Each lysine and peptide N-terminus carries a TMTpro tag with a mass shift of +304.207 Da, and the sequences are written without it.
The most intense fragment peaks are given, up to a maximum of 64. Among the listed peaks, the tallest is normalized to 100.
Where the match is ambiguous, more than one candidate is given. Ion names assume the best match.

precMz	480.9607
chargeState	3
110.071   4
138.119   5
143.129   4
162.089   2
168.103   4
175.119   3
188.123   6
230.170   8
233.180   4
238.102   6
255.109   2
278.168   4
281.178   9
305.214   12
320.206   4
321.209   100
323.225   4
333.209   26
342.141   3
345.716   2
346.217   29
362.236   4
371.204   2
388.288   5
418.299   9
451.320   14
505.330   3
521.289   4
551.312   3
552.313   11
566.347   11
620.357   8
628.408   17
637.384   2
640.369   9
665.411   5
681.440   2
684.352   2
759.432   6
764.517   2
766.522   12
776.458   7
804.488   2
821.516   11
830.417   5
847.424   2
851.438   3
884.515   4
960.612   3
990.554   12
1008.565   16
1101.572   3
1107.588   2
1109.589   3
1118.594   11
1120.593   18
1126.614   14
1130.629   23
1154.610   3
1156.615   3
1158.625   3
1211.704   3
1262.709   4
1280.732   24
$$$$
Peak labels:
mz,ion
451.32,y1 +K
566.35,y2 +D
665.41,y3 +V
333.21,y3++
821.52,y4 +R
418.30,b1 +L
505.33,b2 +S
620.36,b3 +D
776.46,b4 +R
990.55,b6 +VD
804.49,y4-NH3
759.43,b4-NH3
371.20,internal DRV
305.21,tag ion
Candidates:
  LSDRVDK	99%
Calculated mass: 1439.8593 Da | Explained intensity: 23% | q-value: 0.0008 | Protein's organism: Mus musculus | Observed mass: 1439.860 Da

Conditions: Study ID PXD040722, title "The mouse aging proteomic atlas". Origin (species): Mus musculus. Experimental condition: strain: C57BL/6J; genotype: wild type; mixed in run: ages 6, 15, 24 and 30 months. The protein sample was treated with trypsin for digestion. MS/MS acquired on Orbitrap Fusion Lumos.